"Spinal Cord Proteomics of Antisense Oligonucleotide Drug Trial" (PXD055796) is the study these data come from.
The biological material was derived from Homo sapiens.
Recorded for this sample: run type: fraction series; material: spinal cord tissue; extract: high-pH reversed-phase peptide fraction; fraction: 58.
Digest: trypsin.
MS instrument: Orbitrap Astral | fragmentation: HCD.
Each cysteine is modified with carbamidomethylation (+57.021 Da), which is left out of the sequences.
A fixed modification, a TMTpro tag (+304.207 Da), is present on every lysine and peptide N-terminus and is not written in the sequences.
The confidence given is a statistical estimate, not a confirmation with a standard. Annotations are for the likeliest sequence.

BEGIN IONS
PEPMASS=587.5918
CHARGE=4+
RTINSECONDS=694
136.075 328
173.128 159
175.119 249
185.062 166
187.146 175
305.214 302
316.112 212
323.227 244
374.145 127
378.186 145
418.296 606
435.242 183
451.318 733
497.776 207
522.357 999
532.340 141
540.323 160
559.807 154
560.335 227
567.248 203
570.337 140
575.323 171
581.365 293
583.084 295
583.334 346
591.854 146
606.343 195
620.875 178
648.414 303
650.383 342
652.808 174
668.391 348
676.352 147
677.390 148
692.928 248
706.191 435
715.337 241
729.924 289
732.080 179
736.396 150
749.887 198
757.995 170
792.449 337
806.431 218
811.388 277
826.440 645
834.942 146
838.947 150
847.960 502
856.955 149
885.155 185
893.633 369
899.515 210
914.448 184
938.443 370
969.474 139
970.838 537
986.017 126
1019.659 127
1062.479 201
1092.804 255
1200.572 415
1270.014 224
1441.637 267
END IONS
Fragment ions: 451.318 [y1 +K]; 522.357 [y2 +A]; 418.296 [b1 +L]; 581.365 [b2 +Y]; 668.391 [b3 +S]; 583.334 [b8^2+]; 749.887 [b10^2+ +WM[Oxidation]]; 806.431 [b11^2+ +L]; 856.955 [b12^2+ +T]; 650.383 [b3-H2O]; 583.084 [precursor-H2O^4+]; 136.075 [immonium Y]; 305.214 [tag ion]
Best candidate: LYSLGNGRWM[Oxidation]LTLAK
How sure: 0.98
Molecular formula: C95[13C]14H177N23[15N]4O27S
Calculated mass: 2346.3379 Da
Mass error: +0.1 ppm
Share of listed intensity explained: 31%
Bonds covered: 9 of 14
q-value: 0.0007
Protein: 2',3'-cyclic-nucleotide 3'-phosphodiesterase (CNP, P09543)
Residues: 372-386
Neutral mass: 2346.338 Da